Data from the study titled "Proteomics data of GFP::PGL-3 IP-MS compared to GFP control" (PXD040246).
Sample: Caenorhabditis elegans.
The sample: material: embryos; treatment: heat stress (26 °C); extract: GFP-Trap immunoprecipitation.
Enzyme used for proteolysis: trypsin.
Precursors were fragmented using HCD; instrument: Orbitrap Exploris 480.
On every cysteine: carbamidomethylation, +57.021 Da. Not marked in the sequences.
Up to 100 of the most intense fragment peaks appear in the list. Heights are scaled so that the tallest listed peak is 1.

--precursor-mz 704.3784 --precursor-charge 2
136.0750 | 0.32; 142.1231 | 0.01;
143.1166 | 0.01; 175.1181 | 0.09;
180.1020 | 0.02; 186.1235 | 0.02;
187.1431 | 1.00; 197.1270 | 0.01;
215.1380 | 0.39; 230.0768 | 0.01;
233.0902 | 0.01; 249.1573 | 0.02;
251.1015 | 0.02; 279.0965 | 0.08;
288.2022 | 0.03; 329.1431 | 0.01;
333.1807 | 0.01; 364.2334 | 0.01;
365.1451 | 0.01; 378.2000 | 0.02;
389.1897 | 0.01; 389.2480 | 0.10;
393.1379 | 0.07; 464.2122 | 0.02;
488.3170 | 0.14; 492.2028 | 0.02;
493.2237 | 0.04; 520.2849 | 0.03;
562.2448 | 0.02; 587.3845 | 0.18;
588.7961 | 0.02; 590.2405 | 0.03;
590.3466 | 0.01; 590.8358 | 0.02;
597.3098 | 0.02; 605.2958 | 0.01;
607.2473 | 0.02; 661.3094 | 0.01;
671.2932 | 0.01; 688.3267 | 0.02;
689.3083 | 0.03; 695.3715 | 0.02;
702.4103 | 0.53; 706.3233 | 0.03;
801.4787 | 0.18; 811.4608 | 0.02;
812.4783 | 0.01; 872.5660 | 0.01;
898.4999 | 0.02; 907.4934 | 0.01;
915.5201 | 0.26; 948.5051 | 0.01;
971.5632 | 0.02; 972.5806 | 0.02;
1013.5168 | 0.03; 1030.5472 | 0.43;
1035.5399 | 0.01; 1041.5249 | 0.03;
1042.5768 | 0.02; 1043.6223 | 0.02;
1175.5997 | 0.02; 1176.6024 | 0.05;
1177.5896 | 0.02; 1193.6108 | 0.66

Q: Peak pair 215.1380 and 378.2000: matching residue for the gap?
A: Between the peaks lies a gap of 163.0620, matching tyrosine (Y), for which the residue mass is 163.0633.

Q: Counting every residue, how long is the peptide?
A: Peptide length = 12 residues.

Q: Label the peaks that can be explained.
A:
* 175.1181 = y1 +R
* 288.2022 = y2 +I
* 389.2480 = y3 +T
* 488.3170 = y4 +V
* 587.3845 = y5 +V
* 702.4103 = y6 +D
* 801.4787 = y7 +V
* 915.5201 = y8 +N
* 1030.5472 = y9 +D
* 1193.6108 = y10 +Y
* 597.3098 = y10(2+)
* 215.1380 = b2 +TL
* 378.2000 = b3 +Y
* 493.2237 = b4 +D
* 898.4999 = y8-17
* 1013.5168 = y9-17
* 1175.5997 = y10-18
* 588.7961 = y10-17(2+)
* 197.1270 = b2-18
* 590.2405 = b5-17
* 688.3267 = b6-18
* 689.3083 = b6-17
* 187.1431 = a2
* 695.3715 = parent-18(2+)
* 230.0768 = int(DN)
* 251.1015 = int(YD-28)
* 279.0965 = int(YD)
* 329.1431 = int(DNV)
* 393.1379 = int(YDN)
* 492.2028 = int(YDNV)
* 136.0750 = imm Y

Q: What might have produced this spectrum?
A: TLYDNVDVVTIR, probability 99%

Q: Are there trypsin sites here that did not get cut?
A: Zero missed sites.

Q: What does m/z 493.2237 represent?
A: m/z 493.2237 = b4; the first 4 residues (TLYD), charge 1+.

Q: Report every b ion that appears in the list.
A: b2, b3 and b4.

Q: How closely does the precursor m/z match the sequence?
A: m/z calculated: 704.3775. Resulting error: +1.2 ppm.